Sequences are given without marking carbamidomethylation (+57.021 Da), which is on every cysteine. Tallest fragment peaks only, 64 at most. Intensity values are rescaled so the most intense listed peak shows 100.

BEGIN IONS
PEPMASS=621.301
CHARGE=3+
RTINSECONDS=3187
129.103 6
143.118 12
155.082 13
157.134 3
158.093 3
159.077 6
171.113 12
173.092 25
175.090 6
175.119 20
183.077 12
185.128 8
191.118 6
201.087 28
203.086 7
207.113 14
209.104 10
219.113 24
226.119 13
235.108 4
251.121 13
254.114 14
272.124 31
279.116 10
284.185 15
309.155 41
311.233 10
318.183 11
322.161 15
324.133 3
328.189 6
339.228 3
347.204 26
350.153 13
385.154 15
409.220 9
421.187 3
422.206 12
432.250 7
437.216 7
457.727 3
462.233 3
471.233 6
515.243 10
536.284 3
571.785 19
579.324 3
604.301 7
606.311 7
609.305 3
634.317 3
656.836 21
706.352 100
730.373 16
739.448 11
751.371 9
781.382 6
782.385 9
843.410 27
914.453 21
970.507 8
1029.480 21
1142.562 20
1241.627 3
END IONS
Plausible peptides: {"EAAMFAVLDAHPFDATR": 0.99}
Modifications: none
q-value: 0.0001
Protein: Uncharacterized protein (MXAN_0910, Q1DDV2)
Location: 134-150
Organism: Myxococcus xanthus
Precursor neutral mass: 1860.881 Da
Fragment assignments: int(AV-CO) (143.12) | y1-NH3 (158.09) | int(AV) (171.11) | a2 (173.09) | int(AM-CO) (175.09) | y1 (175.12) | b2-H2O (183.08) | int(FA-CO) (191.12) | b2 (201.09) | int(AM) (203.09) | int(AH) (209.10) | int(FA) (219.11) | int(MF-CO) (251.12) | b3-H2O (254.11) | b3 (272.12) | int(MF) (279.12) | int(FAV) (318.18) | int(DAH) (324.13) | int(VLD) (328.19) | y3 (347.20) | int(AMF) (350.15) | b4-H2O (385.15) | int(DAHP) (421.19) | y7²⁺ (422.21) | int(LDAH) (437.22) | y8²⁺ (457.73) | y4 (462.23) | y9²⁺ (515.24) | y10²⁺ (571.79) | y5 (609.31) | y12²⁺ (656.84) | y6 (706.35) | y13²⁺ (730.37) | y7 (843.41) | y8 (914.45) | y9 (1029.48) | y10 (1142.56) | y11 (1241.63)

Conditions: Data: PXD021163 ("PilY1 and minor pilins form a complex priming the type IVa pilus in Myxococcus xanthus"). Sampled organism(s): Myxococcus xanthus DK 1622. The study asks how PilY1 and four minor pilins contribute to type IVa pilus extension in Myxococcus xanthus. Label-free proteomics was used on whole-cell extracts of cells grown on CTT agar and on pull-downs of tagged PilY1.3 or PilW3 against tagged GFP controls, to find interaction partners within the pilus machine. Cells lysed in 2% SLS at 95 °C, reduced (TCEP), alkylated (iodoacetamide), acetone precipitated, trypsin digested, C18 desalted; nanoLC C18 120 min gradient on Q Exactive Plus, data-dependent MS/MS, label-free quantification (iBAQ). The sample: strain: DK1622 derivative. Digestion was done with trypsin.